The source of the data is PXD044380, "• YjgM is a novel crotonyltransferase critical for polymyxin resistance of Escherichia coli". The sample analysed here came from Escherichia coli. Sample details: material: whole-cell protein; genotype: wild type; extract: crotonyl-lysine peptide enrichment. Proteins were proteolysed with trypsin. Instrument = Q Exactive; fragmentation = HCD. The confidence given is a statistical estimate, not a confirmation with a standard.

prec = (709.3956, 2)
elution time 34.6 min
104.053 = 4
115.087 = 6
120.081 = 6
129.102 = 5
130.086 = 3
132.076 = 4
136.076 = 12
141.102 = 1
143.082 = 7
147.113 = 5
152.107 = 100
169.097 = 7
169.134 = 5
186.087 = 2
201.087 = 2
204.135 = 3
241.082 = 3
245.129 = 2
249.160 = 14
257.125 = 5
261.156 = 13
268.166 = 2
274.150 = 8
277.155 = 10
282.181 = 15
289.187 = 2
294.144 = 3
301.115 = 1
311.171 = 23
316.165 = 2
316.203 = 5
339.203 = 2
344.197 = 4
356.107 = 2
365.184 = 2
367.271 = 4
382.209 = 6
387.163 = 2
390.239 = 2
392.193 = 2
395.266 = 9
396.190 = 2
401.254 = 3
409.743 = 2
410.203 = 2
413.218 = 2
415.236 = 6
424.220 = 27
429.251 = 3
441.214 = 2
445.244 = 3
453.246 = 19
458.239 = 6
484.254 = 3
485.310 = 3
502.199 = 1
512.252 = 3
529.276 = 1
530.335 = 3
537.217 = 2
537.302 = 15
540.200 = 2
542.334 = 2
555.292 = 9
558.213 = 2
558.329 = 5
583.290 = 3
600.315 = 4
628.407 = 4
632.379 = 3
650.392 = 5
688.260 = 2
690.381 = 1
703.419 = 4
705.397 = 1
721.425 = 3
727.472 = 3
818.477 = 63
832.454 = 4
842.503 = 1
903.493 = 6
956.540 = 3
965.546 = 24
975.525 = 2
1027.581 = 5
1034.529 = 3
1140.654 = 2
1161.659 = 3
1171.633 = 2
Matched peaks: 147.113 y1 | 204.135 y2 | 261.156 y3 | 424.220 y4 | 537.302 y5 | 650.392 y6 | 721.425 y7 | 818.477 y8 | 409.743 y8++ | 965.546 y9 | 1161.659 y10 | 143.082 b2 | 257.125 b3 | 453.246 b4 | 600.315 b5 | 129.102 y1-H2O | 130.086 y1-NH3 | 583.290 b5-NH3 | 115.087 a2 | 282.181 internal PAI | 316.165 internal FPA | 382.209 internal ANK(cr) | 390.239 internal IIY | 395.266 internal PAII | 429.251 internal FPAI | 458.239 internal NK(cr)F | 529.276 internal ANK(cr)F | 555.292 internal NK(cr)FP | 558.329 internal PAIIY | 120.081 Imm-F | 136.076 Imm-Y
Proposed peptide: AANK(cr)FPAIIYGGK - confident, 99%
Formula: C68H104N16O17 | Mass error: +0.1 ppm | Backbone bonds with an ion: 11 of 12 | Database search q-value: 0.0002 | Protein match: Large ribosomal subunit protein bL25 (rplY, Q8XE69) | Residues: 22-34 | Taxon: Escherichia coli | Neutral mass: 1416.777 Da